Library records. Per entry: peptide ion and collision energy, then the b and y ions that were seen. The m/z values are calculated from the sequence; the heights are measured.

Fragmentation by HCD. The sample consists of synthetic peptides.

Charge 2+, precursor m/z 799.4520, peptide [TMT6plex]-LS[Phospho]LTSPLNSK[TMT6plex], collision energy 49
343.254 999 b1
376.276 579 y1
463.308 470 y2
510.253 30 b2
577.351 410 y3
690.435 60 y4
787.488 250 y5
874.520 70 y6
975.567 20 y7

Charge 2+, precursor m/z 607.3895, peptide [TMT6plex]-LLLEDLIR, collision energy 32
175.119 539 y1
288.203 30 y2
343.254 300 b1
401.287 999 y3
456.338 190 b2
516.314 180 y4
569.422 120 b3
645.357 50 y5
698.465 120 b4
758.441 80 y6
813.492 639 b5
871.525 180 y7
926.576 280 b6
1039.660 130 b7

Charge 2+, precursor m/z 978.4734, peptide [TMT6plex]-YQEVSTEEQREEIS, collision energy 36
219.134 60 y2
393.234 759 b1
521.292 470 b2
633.320 100 y5
650.335 829 b3
740.367 250 b10++
749.403 579 b4
761.379 519 y6
782.360 50 y13++
804.889 160 b11++
836.435 270 b5
869.410 999 b12++
890.421 220 y7
925.952 400 b13++
937.483 160 b6
1019.464 70 y8
1066.525 290 b7
1120.512 90 y9
1195.568 300 b8
1207.544 240 y10
1306.612 170 y11
1323.627 70 b9
1435.655 80 y12
1563.713 90 y13

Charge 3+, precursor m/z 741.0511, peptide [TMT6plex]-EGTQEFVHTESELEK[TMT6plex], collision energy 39
359.213 120 b1
376.276 829 y1
505.318 709 y2
517.282 130 b3
579.293 170 b8++
601.317 150 y8++
618.402 599 y3
629.817 80 b9++
645.341 280 b4
747.445 300 y4
774.383 999 b5
834.477 350 y5
921.452 909 b6
963.520 350 y6
1020.520 599 b7
1064.567 350 y7
1201.626 90 y8

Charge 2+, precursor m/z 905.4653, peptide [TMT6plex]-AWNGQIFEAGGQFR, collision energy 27
175.119 360 y1
301.207 999 b1
322.187 70 y2
450.246 80 y3
487.287 450 b2
507.267 50 y4
564.289 150 y5
601.330 320 b3
635.326 669 y6
658.351 110 b4
755.365 30 y13++
764.369 130 y7
786.410 260 b5
899.494 330 b6
911.437 290 y8
1024.521 130 y9
1046.562 140 b7
1152.580 40 y10
1175.605 290 b8
1209.601 150 y11
1246.642 90 b9
1303.663 30 b10
1323.644 160 y12
1488.743 40 b12
1509.723 160 y13
1635.812 40 b13

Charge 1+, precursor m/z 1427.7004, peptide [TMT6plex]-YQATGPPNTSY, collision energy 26
393.234 110 b1
521.292 340 b2
592.329 430 b3
678.309 999 y6
693.377 899 b4
735.331 190 y7
750.398 939 b5
836.378 130 y8
847.451 270 b6
907.416 110 y9
1035.474 160 y10
1058.547 320 b8
1159.594 470 b9
1246.627 450 b10

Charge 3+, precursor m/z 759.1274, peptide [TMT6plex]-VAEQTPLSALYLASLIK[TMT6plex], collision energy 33
329.239 33 b1
376.276 544 y1
489.360 999 y2
529.318 44 b3
602.444 189 y3
657.377 111 b4
689.476 422 y4
758.425 710 b5
760.513 322 y5
873.597 122 y6
968.561 89 b7
1036.660 111 y7
1055.593 67 b8
1126.631 200 b9
1149.745 22 y8
1239.715 211 b10
1402.778 55 b11

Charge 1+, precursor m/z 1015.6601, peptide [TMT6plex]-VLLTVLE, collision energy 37
261.145 40 y2
329.239 899 b1
442.323 999 b2
555.407 649 b3
656.454 629 b4
755.523 140 b5
868.607 40 b6

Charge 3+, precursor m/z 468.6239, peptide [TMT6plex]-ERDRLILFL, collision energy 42
132.102 562 y1
258.161 100 b2++
279.170 337 y2
315.674 337 b3++
359.213 162 b1
393.725 999 b4++
450.267 699 b5++
506.809 886 b6++
515.314 75 b2
563.351 300 b7++
630.341 237 b3
636.885 25 b8++
774.524 25 y6
899.526 25 b5
1012.610 25 b6

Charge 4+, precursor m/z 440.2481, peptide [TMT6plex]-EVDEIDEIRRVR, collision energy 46
175.119 250 y1
215.648 40 y3++
233.829 50 y5+++
274.187 120 y2
276.844 30 y6+++
350.240 50 y5++
359.213 999 b1
414.762 40 y6++
430.288 160 y3
434.237 20 y10+++
458.281 250 b2
472.275 40 y7++
528.817 10 y8++
573.308 669 b3
702.351 70 b4

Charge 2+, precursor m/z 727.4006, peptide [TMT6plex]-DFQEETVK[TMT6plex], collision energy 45
345.197 999 b1
376.276 460 y1
475.344 120 y2
492.266 230 b2
576.392 100 y3
620.324 210 b3
705.434 50 y4
749.367 170 b4
834.477 30 y5
878.409 150 b5
979.457 60 b6
1078.525 20 b7
1109.604 20 y7